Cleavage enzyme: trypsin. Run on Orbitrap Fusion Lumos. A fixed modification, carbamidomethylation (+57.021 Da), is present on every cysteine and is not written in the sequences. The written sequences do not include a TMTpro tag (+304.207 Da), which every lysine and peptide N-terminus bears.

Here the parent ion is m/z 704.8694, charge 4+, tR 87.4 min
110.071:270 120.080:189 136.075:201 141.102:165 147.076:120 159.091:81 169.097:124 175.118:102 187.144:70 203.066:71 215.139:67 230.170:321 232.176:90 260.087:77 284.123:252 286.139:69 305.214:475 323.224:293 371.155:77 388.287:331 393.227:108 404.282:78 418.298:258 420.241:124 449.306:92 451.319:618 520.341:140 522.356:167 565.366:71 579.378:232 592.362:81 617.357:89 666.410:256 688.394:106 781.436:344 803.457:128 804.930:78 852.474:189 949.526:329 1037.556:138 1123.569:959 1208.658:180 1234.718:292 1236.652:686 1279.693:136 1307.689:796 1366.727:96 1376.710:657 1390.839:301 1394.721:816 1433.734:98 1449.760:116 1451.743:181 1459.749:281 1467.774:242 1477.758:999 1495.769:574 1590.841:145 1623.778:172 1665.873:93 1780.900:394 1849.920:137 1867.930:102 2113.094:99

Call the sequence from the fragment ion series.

At charge 4+, a precursor m/z of 704.8694 gives a neutral mass of 2815.448 Da.

The y series is read from the C-terminus and starts from water plus a proton (19.018):
y1 147.076: +128.058 = Q
y2 579.378: +432.302 = K(+304.21)
y3 666.410: +87.032 = S
y4 781.436: +115.026 = D
y5 852.474: +71.038 = A
y6 949.526: +97.052 = P
The last y ion falls 1866.93 short of MH+, which corresponds to a gap, not read here

b series, N-terminal end first, starting from the mass of a proton (1.007):
b1 420.241: +419.234 = D with the terminal +304.21
b ion 1123.569: +703.328 = a gap, not read here
b ion 1236.652: +113.083 = L/I
b ion 1307.689: +71.037 = A
b ion 1394.721: +87.032 = S
b ion 1495.769: +101.048 = T
b ion 1665.873: +170.104 = a gap consistent with A + V, or G + L/I
b ion 1780.900: +115.027 = D
b ion 1867.930: +87.030 = S

So far the sequence reads D(703.328 Da)LAST(170.104 Da)DSPADSKQ, with masses in place of the unread parts. Read L as L or I.

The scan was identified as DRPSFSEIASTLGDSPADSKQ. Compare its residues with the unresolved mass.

703.328 = RPSFSE (calculated 703.329)
170.104 = LG (calculated 170.106)
Total: 2815.449 Da calculated, 2815.448 Da from the precursor.

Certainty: almost certain, 99%
Peaks accounted for:
- 147.08: y1
- 579.38: y2
- 666.41: y3
- 781.44: y4
- 852.47: y5
- 949.53: y6
- 420.24: b1
- 1123.57: b7
- 1236.65: b8
- 1307.69: b9
- 1394.72: b10
- 1495.77: b11
- 804.93: b12^2
- 1665.87: b13
- 1780.90: b14
- 1867.93: b15
- 1376.71: b10-H2O
- 1477.76: b11-H2O
- 1590.84: b12-H2O
- 1849.92: b15-H2O
- 1208.66: a8
- 1279.69: a9
- 1366.73: a10
- 1467.77: a11
- 141.10: int(PA-CO)
- 169.10: int(PA)
- 187.14: int(TL-CO)
- 203.07: int(DS)
- 215.14: int(TL)
- 260.09: int(GDS)
- 284.12: int(PAD)
- 286.14: int(LGD)
- 371.16: int(DSPA)
- 520.34: int(SK)
- 803.46: int(PADSK)
- 120.08: imm. F
- 305.21: whole tag